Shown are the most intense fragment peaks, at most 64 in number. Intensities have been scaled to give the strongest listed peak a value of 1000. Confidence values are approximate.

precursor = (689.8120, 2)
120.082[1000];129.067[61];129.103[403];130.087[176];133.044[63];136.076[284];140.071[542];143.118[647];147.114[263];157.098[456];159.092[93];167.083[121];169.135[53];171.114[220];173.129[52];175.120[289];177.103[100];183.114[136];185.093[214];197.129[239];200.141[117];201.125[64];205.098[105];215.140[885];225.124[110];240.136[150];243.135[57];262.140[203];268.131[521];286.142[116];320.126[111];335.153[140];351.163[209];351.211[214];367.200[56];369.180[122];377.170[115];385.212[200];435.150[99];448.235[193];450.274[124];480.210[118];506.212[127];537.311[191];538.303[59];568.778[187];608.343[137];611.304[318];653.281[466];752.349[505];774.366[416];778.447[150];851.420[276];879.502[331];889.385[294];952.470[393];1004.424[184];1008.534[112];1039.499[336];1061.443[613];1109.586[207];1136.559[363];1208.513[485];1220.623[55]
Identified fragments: immonium F (120.082), immonium C(cam) (133.044), immonium Y (136.076), a2 (143.118), b2 (171.114), y1 (175.120), int. FGD (320.126), y2 (335.153), y3 (448.235), y4 (611.304), y5 (774.366), y6 (889.385), y7 (1004.424), y8 (1061.443), y9 (1208.513)
Peptide: AVFGDDYYIC[Carbamidomethyl]R
Estimated probability: 99%
Runners-up: none close
Modifications: carbamidomethylation on C10 | Monoisotopic mass: 1377.6023 Da | Intensity explained: 34% | Cleavages seen: 9 of 10 | Observed mass: 1377.609 Da | Residues the ladder does not order: A1-V2

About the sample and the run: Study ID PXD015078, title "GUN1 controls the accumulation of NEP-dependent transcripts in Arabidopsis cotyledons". The sample originates from Arabidopsis thaliana. Sample details: strain: Col-0; genotype: wild type; material: seedlings (cotyledons); treatment: none (no lincomycin); time: 6 days after sowing; extract: soluble protein fraction. Proteins were proteolysed with trypsin. Acquisition instrument: Q Exactive.